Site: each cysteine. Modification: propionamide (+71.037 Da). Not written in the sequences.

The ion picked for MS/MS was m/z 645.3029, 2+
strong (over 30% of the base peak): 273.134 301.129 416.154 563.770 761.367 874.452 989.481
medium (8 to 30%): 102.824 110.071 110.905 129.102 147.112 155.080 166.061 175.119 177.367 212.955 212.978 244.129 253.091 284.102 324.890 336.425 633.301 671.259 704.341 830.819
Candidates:
  YHDLGAHYSAR, secure
Modified residues: none
Elemental formula: C57H80N18O17
Theoretical neutral mass: 1288.5949 Da
Error: -2.8 ppm
Explained intensity: 69%
Order not fixed by the main ion series: H7-A10
Annotated peaks:
  175.119 y1
  633.301 y5
  704.341 y6
  761.367 y7
  874.452 y8
  989.481 y9
  563.770 y10++
  301.129 b2
  416.154 b3
  273.134 a2
  253.091 internal HD
  110.071 imm. H

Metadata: Organism(s): Bos taurus. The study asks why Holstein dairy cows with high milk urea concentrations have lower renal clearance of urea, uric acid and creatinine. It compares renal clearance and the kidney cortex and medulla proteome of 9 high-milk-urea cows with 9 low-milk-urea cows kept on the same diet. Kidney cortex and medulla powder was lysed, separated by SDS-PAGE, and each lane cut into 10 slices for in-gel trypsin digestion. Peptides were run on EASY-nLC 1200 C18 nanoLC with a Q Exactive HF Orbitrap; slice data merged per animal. Enzyme: trypsin. MS instrument: Q Exactive HF.